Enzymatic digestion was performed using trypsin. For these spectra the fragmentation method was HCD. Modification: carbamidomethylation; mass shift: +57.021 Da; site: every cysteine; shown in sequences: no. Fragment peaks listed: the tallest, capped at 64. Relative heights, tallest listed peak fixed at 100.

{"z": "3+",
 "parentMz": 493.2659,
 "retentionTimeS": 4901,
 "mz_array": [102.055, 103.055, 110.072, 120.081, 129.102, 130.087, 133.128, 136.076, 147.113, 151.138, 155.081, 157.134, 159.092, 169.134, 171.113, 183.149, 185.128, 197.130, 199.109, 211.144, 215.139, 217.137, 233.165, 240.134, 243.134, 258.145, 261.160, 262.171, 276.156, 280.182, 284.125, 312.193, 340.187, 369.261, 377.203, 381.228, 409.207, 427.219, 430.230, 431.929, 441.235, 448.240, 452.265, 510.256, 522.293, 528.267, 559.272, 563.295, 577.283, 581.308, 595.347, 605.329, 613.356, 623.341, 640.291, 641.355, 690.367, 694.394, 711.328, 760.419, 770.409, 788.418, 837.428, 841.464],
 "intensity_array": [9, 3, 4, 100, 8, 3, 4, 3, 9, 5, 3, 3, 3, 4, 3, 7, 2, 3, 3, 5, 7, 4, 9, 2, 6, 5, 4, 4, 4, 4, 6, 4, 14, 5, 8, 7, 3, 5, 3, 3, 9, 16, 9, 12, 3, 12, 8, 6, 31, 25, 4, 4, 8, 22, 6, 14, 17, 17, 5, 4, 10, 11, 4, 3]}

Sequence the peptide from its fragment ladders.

A neutral mass of 1476.776 Da follows from the precursor at m/z 493.2659 with charge 3+.

y series | from C-terminus | start H2O + H+ (19.018):
y1 147.113: +128.095 = K
y2 276.156: +129.043 = E
y3 377.203: +101.047 = T
y4 448.240: +71.037 = A
y5 577.283: +129.043 = E
y6 690.367: +113.084 = L/I
y7 837.428: +147.061 = F
From the last y ion up to MH+: 640.36 = an unread stretch

Start at 1.007 (a proton) and follow the b series from the N-terminus:
b2 199.109: +198.102 = a gap that could be P + T
b3 312.193: +113.084 = L/I
b4 441.235: +129.042 = E
b5 528.267: +87.032 = S
b6 641.355: +113.088 = L/I
b7 788.418: +147.063 = F

That gives [198.102]LESLFLEATEK; these steps do not settle the rest. Leu and Ile weigh the same, so both are written L.

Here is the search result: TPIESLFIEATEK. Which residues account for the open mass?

- TP: calculated 198.100, observed 198.102
Total: 1476.771 Da calculated, 1476.776 Da from the precursor.

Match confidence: 99%
Ions assigned:
- 102.06: imm E
- 120.08: imm F
- 129.10: y1-H2O
- 130.09: y1-NH3
- 147.11: y1
- 171.11: a2
- 183.15: PI-CO internal
- 199.11: b2
- 211.14: PI internal
- 215.14: IE-CO internal
- 233.17: LF-CO internal
- 243.13: IE internal
- 258.15: y2-H2O
- 261.16: LF internal
- 276.16: y2
- 312.19: b3
- 340.19: PIE internal
- 377.20: y3
- 427.22: PIES internal
- 430.23: y4-H2O
- 441.24: b4
- 448.24: y4
- 510.26: b5-H2O
- 528.27: b5
- 559.27: y5-H2O
- 577.28: y5
- 613.36: a6
- 623.34: b6-H2O
- 641.36: b6
- 690.37: y6
- 770.41: b7-H2O
- 788.42: b7
- 837.43: y7